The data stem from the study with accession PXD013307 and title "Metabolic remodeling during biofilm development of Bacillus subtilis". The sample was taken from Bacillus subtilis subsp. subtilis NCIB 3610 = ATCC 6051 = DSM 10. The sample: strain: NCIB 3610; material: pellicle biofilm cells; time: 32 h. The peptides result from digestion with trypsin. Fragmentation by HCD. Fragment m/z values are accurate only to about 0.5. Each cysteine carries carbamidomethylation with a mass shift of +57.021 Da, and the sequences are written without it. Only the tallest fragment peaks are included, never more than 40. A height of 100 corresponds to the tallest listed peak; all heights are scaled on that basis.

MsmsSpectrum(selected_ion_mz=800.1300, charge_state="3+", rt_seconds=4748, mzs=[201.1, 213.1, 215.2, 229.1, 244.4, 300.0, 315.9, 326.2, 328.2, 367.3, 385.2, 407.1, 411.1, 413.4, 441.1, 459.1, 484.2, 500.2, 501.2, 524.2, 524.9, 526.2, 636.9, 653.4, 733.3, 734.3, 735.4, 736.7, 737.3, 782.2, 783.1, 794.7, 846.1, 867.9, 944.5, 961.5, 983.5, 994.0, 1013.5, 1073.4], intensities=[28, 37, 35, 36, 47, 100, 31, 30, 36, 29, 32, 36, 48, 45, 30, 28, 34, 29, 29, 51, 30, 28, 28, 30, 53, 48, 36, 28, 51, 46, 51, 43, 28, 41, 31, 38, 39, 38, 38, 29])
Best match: LADLVLWDPVFFGVKPELVLK (prob. 0.90)
PTMs: none
Monoisotopic mass: 2397.3712 Da
Precursor mass error: -1.3 ppm
Explained intensity: 20%
Backbone bonds with an ion: 4 of 20
Protein match: Urease subunit alpha (ureC, P77837)
Species: Bacillus subtilis
Precursor neutral mass: 2397.368 Da
Stretches of unproven order: L1-D3, L6-W7, D8-K21
Peaks accounted for: 300.0 is b(3), 413.4 is b(4), 737.3 is b(13)^2+ or y(13)^2+, 794.7 is y(14)^2+, 944.5 is y(16)^2+, 994.0 is y(17)^2+